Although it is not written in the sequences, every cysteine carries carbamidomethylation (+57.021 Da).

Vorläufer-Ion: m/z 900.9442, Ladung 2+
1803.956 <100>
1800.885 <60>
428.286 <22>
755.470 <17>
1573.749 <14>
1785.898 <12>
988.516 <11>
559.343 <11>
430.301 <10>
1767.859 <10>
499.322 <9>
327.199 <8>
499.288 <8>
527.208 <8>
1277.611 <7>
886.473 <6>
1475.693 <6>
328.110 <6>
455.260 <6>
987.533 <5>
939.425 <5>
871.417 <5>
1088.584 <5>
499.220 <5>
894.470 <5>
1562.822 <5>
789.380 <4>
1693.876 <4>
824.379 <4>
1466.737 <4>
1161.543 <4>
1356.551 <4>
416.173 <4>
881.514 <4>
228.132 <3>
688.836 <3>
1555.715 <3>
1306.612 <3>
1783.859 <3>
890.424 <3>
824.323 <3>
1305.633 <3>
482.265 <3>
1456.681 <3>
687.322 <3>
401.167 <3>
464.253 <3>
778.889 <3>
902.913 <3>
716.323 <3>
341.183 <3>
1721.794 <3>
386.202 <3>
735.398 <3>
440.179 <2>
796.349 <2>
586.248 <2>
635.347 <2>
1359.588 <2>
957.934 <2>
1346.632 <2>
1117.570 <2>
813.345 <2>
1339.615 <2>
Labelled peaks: nothing assigned
Putative peptide: unknown

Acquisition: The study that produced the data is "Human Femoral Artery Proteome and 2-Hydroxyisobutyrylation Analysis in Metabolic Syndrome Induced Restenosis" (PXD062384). The sample analysed here came from Homo sapiens. Protease used: trypsin. Acquisition instrument: timsTOF Pro. These are deconvoluted peaks, so an ion of higher charge, the precursor included, can appear at its 1+ m/z.